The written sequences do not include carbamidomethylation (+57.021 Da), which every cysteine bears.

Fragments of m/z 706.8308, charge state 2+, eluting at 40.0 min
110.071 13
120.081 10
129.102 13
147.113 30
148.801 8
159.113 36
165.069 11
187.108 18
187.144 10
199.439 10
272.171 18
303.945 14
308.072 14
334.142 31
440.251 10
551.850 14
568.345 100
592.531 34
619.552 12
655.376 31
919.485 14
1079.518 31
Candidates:
1) SVM[Oxidation]CTYSPPLNK (confidence 99%)
Mods: oxidation on M3; Chemical formula: C60H97N15O20S2; Error: -0.4 ppm; Share of listed intensity explained: 66%; Bond coverage: 6 of 11; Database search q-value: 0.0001; Neutral mass: 1411.647 Da
Peak labels: 147.113 [y1]; 568.345 [y5]; 655.376 [y6]; 919.485 [y8]; 1079.518 [y9]; 187.108 [b2]; 334.142 [b3]; 129.102 [y1-H2O]; 159.113 [a2]; 308.072 [int M[Oxidation]C]

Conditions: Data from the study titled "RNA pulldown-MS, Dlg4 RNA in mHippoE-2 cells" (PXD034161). The origin of the sample is Mus musculus. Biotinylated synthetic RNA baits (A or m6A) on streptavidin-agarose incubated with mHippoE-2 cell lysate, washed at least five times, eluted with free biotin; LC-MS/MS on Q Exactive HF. Conditions of this sample: strain: mHippoE-2; material: hippocampal cell line lysate; extract: RNA pulldown, streptavidin-agarose, biotin elution. Protein digestion was performed with trypsin. The measurements were made on Q Exactive HF.